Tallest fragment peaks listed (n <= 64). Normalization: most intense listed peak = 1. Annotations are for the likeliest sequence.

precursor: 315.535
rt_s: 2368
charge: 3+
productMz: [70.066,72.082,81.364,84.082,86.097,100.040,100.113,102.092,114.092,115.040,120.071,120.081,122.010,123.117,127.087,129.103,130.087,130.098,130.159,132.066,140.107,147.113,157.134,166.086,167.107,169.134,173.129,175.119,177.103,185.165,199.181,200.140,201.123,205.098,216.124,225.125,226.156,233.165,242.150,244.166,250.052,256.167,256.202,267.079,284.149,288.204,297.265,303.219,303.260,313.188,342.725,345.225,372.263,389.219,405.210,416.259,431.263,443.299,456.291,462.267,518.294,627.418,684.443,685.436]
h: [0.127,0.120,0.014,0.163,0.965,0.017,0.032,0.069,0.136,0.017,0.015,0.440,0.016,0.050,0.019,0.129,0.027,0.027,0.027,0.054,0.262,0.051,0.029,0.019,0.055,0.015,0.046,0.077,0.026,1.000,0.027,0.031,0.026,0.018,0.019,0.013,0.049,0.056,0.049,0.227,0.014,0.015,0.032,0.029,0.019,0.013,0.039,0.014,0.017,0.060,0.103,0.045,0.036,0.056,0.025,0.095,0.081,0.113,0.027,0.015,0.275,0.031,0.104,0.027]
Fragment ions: 147.11: y1, 244.17: y2, 372.26: y3, 443.30: y4, 627.42: y5, 684.44: y6, 342.73: y6^2, 416.26: y7^2, 129.10: y1-18, 130.09: y1-17, 226.16: y2-18, 233.17: a2, 177.10: FG-28 internal, 200.14: AK internal, 205.10: FG internal, 242.15: GK(prop) internal, 256.17: K(prop)A internal, 313.19: GK(prop)A internal, 389.22: FGK(prop) internal, 70.07: immonium P, 84.08: immonium K-17, 86.10: immonium L/I, 120.08: immonium F
Matches: {"LFGK(prop)AKPK": "90%"}
PTMs: propionylation on K4
Formula: C46H77N11O10
Calculated mass: 943.5855 Da
Matched intensity: 51%
Bond coverage: 7 of 7
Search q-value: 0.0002
From protein: Charged multivesicular body protein 5 (CHMP5, Q9NZZ3)
Protein positions: 4-11
Organism: Homo sapiens

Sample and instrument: The sample originates from Homo sapiens. Enzyme used for proteolysis: trypsin. MS/MS on Q Exactive HF, fragmentation by HCD.